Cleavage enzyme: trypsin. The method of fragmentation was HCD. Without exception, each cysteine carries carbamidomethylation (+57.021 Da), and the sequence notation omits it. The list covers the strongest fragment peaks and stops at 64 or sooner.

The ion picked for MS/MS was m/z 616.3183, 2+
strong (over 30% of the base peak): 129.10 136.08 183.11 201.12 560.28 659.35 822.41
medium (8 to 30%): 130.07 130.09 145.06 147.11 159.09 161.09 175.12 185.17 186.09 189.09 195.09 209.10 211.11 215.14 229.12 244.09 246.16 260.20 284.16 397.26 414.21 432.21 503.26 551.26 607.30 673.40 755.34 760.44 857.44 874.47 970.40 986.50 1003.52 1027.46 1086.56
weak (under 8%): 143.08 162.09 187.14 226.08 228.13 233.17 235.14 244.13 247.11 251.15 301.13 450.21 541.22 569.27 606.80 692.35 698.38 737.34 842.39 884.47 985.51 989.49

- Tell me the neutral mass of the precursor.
  The expression (m/z − 1.00728) × 2 evaluates to 1230.622 Da.

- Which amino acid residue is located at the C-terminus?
  K (lysine).

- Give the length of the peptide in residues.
  Peptide length = 10 residues.

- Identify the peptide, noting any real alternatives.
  {"EVENSIYHLK": "strong, 90%"}

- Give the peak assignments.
  y1-H2O 129.10; y1-NH3 130.09; immonium Y 136.08; y1 147.11; a2 201.12; b2-H2O 211.11; b2 229.12; y2 260.20; y3 397.26; b5-H2O 541.22; y5 673.40; y6 760.44; y7 874.47; y8-H2O 985.51; y8-NH3 986.50; y8 1003.52

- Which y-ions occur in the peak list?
  y1, y2, y3, y5, y6, y7 and y8.

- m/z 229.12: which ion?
  The identity of the m/z 229.12 peak is b2: the first 2 residues (EV), charge 1+.